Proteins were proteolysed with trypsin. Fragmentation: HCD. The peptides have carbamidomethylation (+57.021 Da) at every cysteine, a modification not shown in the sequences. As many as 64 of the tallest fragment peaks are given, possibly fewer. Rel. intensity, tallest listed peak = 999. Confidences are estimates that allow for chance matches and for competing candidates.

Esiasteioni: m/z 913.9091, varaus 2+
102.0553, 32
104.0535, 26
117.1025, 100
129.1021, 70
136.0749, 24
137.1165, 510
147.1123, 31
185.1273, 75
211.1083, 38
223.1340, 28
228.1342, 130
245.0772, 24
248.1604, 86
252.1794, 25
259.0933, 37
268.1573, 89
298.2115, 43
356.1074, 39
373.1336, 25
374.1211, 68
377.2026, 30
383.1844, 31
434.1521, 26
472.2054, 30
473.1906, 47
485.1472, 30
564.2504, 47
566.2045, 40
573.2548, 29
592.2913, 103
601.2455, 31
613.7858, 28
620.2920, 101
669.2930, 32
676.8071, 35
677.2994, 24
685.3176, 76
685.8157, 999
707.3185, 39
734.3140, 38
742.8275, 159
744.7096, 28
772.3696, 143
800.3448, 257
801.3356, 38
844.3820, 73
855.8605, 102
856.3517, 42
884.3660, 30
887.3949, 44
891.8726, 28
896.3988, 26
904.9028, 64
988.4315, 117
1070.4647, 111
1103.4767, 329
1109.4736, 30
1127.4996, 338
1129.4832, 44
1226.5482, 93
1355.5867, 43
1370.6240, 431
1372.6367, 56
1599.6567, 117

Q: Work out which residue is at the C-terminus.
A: Lysine (K)

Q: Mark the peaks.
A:
147.1123: y1
248.1604: y2
377.2026: y3
592.2913: y5
707.3185: y6
844.3820: y7
1070.4647: y9
1127.4996: y10
564.2504: y10²⁺
1226.5482: y11
613.7858: y11²⁺
1355.5867: y12
742.8275: y13²⁺
1599.6567: y14
800.3448: y14²⁺
228.1342: b2
472.2054: b4
601.2455: b5
129.1021: y1-H2O
1109.4736: y10-H2O
669.2930: y12-H2O²⁺
734.3140: y13-NH3²⁺
855.8605: y15-NH3²⁺
211.1083: b2-NH3
1103.4767: b10-NH3
573.2548: a5
904.9028: precursor-H2O²⁺
356.1074: internal N(+0.98)EE-H2O
373.1336: internal QN(+0.98)E
374.1211: internal N(+0.98)EE
473.1906: internal N(+0.98)EEV
102.0553: E immonium

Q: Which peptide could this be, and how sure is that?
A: VQN(+0.98)EEVGPEHDSQETK
Probability correct: 0.99

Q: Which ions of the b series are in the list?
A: b2, b4 and b5.

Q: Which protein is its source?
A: CapZ-interacting protein (RCSD1, Q6JBY9), residues 322 to 337.

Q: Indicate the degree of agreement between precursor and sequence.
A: We calculate m/z 913.9056, so the error is +3.8 ppm.

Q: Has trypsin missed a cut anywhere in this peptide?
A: It has none.